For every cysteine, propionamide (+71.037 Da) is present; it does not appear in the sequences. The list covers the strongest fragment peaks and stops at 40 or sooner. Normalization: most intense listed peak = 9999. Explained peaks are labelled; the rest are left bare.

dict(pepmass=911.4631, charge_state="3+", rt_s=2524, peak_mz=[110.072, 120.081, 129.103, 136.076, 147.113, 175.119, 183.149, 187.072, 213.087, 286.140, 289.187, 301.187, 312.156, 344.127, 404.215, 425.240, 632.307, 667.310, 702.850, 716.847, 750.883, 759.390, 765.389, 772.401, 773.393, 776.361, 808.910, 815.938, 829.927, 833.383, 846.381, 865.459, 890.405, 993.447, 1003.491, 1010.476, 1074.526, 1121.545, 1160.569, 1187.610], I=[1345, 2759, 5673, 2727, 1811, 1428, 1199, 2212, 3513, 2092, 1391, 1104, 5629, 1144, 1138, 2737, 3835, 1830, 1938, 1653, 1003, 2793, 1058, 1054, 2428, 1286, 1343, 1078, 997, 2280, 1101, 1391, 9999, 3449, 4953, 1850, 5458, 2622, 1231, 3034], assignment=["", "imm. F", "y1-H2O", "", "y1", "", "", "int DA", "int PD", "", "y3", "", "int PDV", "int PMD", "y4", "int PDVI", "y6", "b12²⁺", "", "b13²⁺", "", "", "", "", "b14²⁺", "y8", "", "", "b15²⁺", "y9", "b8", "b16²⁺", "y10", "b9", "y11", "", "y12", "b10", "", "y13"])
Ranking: {"KGAEQMNSFKPDVIIALGGGSPMDAAK": "confident"}
Calculated monoisotopic mass: 2731.3673 Da | Mass error: +0.1 ppm | Explained intensity: 76% | Neutral mass: 2731.367 Da | Order not fixed by the main ion series: K1-S8, P11-D12, G20-S21, P22-M23

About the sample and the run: Peptides were generated by digestion with trypsin. The data come from Q Exactive.